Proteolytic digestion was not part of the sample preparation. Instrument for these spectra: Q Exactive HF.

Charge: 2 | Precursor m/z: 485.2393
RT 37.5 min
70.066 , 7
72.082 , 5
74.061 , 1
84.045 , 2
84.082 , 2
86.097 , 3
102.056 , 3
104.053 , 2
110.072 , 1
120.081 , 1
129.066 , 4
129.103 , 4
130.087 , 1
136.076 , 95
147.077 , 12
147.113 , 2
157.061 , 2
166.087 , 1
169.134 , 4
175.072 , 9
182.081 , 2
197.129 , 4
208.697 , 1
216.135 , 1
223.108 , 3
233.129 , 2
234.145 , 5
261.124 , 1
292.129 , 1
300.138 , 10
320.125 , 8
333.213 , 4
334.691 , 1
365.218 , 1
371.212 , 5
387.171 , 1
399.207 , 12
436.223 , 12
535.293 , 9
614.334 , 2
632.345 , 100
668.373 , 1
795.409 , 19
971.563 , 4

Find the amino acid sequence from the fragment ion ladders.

Precursor (2+) at m/z 485.2393: neutral mass 968.464 Da.

Here is the y series, read from the C-terminus and starting from water plus a proton (19.018):
y1 147.113: +128.095 = K
y2 234.145: +87.032 = S
y3 333.213: +99.068 = V
y4 436.223: +103.010 = C
y5 535.293: +99.070 = V
y6 632.345: +97.052 = P
y7 795.409: +163.064 = Y
From the last y ion to the whole peptide (MH+): 174.06 = perhaps A + C, or S + S (order unknown)

Partial sequence: (174.06 Da)YPVCVSK.

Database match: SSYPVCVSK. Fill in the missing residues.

The gap of 174.06 is SS, calculated 174.064.
The peptide's calculated mass is 968.464 Da.

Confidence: 99%
Fragment matches: y1 (147.113); y2 (234.145); y3 (333.213); y4 (436.223); y5 (535.293); y6 (632.345); y7 (795.409); b2 (175.072); y1-18 (129.103); y1-17 (130.087); y2-18 (216.135); y6-18 (614.334); b2-18 (157.061); b3-18 (320.125); a2 (147.077); int PV-28 (169.134); int PV (197.129); int YP-28 (233.129); int YP (261.124); int PVC (300.138); int PVCV (399.207); immonium P (70.066); immonium V (72.082); immonium K-17 (84.082); immonium Y (136.076)